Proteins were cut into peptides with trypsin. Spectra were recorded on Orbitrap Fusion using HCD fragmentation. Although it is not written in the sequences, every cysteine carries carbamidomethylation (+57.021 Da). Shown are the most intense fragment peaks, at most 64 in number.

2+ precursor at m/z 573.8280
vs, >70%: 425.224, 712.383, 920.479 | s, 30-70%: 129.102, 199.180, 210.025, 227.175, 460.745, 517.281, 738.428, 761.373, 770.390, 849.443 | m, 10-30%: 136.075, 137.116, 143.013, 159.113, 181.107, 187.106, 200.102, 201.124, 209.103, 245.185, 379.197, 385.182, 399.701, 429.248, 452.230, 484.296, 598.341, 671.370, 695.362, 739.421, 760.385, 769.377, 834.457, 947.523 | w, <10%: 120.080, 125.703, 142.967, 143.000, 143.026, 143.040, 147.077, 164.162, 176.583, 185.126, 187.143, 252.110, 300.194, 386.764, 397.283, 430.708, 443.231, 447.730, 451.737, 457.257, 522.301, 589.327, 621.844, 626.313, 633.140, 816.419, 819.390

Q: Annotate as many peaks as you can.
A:
120.080	F immonium
181.107	int. AH-CO
199.180	a2+
209.103	int. AH
227.175	b2+
252.110	int. HN
425.224	y7++
452.230	y8-NH3++
460.745	y8++
484.296	y4+
517.281	y9++
598.341	y5+
695.362	y6-NH3+
712.383	y6+
849.443	y7+
920.479	y8+

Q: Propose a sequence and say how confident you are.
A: ILAHNNFVGR[Label:13C(6)]
Confidence in the match: 99%
Other possibilities: none in contention